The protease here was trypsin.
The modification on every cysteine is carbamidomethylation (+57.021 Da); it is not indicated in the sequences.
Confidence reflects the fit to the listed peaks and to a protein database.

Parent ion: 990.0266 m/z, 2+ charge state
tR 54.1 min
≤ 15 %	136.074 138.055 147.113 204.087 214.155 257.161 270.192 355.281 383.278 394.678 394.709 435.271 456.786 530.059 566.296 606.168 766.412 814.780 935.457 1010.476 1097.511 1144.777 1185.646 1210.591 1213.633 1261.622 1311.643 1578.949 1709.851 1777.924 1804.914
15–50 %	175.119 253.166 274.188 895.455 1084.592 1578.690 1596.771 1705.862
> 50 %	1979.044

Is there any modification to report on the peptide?
No, none.

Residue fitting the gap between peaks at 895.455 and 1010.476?
Between the peaks lies a gap of 115.021, matching aspartate (D), for which the residue mass is 115.027.

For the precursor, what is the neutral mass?
1978.039 Da, obtained as 2 × (m/z − 1.00728).

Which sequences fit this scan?
1. LRLPSTTLSDESIYEVR [99%]

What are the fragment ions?
- imm(Y), 136.07
- y1, 175.12
- b2-NH3, 253.17
- y2-NH3, 257.16
- b2, 270.19
- y2, 274.19
- a3, 355.28
- b3, 383.28
- y4, 566.30
- y6, 766.41
- y7, 895.46
- y8, 1010.48
- b10, 1084.59
- y9, 1097.51
- a11, 1185.65
- y10, 1210.59
- b11, 1213.63
- y11, 1311.64
- y14, 1596.77
- b15, 1705.86
- y15, 1709.85
- b16, 1804.91
- parent, 1979.04

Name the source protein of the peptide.
Basement membrane-specific heparan sulfate proteoglycan core protein (A0A5K4F322), residues 6533 to 6549 (shared; other genes: 1).

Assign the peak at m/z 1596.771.
Ion y14 is the peak at m/z 1596.771: the last 14 residues (PSTTLSDESIYEVR), charge 1+.

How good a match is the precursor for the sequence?
By calculation the m/z is 990.0258, which means an error of +0.8 ppm.